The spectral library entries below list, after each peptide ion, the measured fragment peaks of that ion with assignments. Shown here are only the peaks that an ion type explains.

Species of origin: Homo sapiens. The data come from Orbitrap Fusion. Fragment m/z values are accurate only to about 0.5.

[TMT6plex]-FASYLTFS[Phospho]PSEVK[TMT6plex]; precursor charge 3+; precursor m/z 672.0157
    376.3;61% (y1)
    394.8;17% (y5(2+))
    448.2;25% (b2)
    456.8;72% (b6(2+))
    475.2;47% (y2)
    604.6;56% (y3)
    613.5;30% (b9-98(2+))
    662.3;31% (b9(2+))
    680.5;18% (b4-18)
    691.3;100% (y4)
    698.4;44% (b4)
    1128.6;25% (b8-98)
Estimated probability: 95%

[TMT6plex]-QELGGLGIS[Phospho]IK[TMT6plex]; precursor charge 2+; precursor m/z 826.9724
    330.2;12% (a1)
    358.1;30% (b1)
    376.2;65% (y1)
    459.3;10% (a2)
    487.2;72% (b2)
    489.3;44% (y2)
    558.3;41% (y3-98)
    572.4;20% (a3)
    600.3;62% (b3)
    656.3;11% (y3)
    657.3;23% (b4)
    671.3;20% (y4-98)
    714.3;47% (b5)
    728.4;100% (y5-98)
    799.4;30% (a6)
    810.5;24% (b6-17)
    811.3;12% (b6-17 isotope)
    817.9;73% (prec-18(2+))
    841.4;14% (y6-98)
    884.5;39% (b7)
    898.5;28% (y7-98)
    955.6;89% (y8-98)
    956.6;10% (y8-98 isotope)
    997.5;38% (b8)
    1053.6;12% (y8)
    1066.5;49% (b9-98)
    1068.6;51% (y9-98)
    1179.6;65% (b10-98)
    1197.7;50% (y10-98)
    1277.5;10% (b10)
Estimated probability: 99%